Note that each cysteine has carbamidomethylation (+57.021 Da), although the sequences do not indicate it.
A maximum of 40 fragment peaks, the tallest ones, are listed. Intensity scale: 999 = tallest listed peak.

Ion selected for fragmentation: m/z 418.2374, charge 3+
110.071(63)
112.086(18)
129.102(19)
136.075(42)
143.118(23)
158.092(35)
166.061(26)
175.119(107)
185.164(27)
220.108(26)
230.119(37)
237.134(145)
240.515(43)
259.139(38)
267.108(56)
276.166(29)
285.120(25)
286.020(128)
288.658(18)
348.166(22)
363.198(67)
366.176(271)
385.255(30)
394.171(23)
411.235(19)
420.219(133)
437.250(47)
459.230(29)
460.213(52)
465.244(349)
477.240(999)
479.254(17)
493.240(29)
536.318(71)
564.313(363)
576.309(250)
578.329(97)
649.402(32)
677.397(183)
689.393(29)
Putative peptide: VHEVVLVGGSTR (confidence 99%)
Mods: none | Precursor error: -2.5 ppm | Bond coverage: 10 of 11 | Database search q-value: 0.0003 | Order taken from the database: V1-H2
Ion assignments: 110.071 (imm. H), 112.086 (imm. R-NH3), 158.092 (y1-NH3), 175.119 (y1), 230.119 (y5-H2O++), 237.134 (b2), 259.139 (y2-NH3), 267.108 (int(HE)), 276.166 (y2), 288.658 (y6++), 348.166 (b3-H2O), 363.198 (y3), 366.176 (b3), 420.219 (y4), 437.250 (a4), 459.230 (y5-H2O), 460.213 (y5-NH3), 465.244 (b4), 477.240 (y5), 536.318 (a5), 564.313 (b5), 576.309 (y6), 649.402 (a6), 677.397 (b6), 689.393 (y7)

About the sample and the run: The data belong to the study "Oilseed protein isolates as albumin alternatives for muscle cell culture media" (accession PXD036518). The sample: organism: Brassica napus; material: rapeseed protein isolate; extract: alkaline extraction, acid precipitation, soluble at pH 7.2, ultrafiltration 3 kDa. Peptides were produced with trypsin as the protease. Data were collected with HCD fragmentation on Orbitrap Exploris 480.